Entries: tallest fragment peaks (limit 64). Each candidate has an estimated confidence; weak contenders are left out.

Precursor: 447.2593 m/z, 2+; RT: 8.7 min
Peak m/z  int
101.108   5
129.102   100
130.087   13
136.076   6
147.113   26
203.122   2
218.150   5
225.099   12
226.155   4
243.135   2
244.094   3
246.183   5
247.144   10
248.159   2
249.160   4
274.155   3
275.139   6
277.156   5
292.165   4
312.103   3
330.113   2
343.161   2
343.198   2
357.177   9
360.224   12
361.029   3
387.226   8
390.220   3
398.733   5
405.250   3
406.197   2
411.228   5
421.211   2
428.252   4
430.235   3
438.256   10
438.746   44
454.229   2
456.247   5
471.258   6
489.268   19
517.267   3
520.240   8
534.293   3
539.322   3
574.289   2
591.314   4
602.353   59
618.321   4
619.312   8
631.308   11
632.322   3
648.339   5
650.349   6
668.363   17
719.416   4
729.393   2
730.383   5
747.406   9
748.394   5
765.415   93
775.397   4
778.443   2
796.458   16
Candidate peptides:
#1 KYIENVK (near certain)
Mods: none
Chemical formula: C41H68N10O12
Error: +2.5 ppm
Share of listed intensity explained: 77%
Bonds covered: 6 of 6
Taxon: Methanococcus maripaludis
Order taken from the database: none
Peak identities: 101.11: a1 | 129.10: y1-H2O | 130.09: y1-NH3 | 136.08: imm Y | 147.11: y1 | 243.14: internal IE | 244.09: internal EN | 246.18: y2 | 249.16: internal YI-CO | 274.16: b2-H2O | 275.14: b2-NH3 | 277.16: internal YI | 292.17: b2 | 343.16: internal ENV | 343.20: y3-NH3 | 357.18: internal IEN | 360.22: y3 | 405.25: b3 | 406.20: internal YIE | 438.26: p-H2O 2+ | 438.75: p-NH3 2+ | 456.25: internal IENV | 471.26: y4-H2O | 489.27: y4 | 517.27: b4-NH3 | 520.24: internal YIEN | 534.29: b4 | 602.35: y5 | 631.31: b5-NH3 | 648.34: b5 | 729.39: b6-H2O | 730.38: b6-NH3 | 747.41: b6 | 748.39: y6-NH3 | 765.42: y6

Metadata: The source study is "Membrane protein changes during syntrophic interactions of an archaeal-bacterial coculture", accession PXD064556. The study covers Nitratidesulfovibrio vulgaris str. Hildenborough and Methanococcus maripaludis S2. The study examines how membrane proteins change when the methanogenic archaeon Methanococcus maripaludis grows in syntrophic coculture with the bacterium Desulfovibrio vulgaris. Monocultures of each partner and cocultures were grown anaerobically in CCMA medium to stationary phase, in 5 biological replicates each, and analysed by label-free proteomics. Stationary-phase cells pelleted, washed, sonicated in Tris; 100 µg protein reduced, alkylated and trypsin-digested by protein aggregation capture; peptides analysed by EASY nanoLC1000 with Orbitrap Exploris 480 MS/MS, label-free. Sample details: treatment: monoculture; material: whole cells; medium: CCMA medium, anaerobic, 37 °C; time: stationary phase. Digestion of the proteins employed trypsin. Mass spectrometer Orbitrap Exploris 480, fragmentation HCD.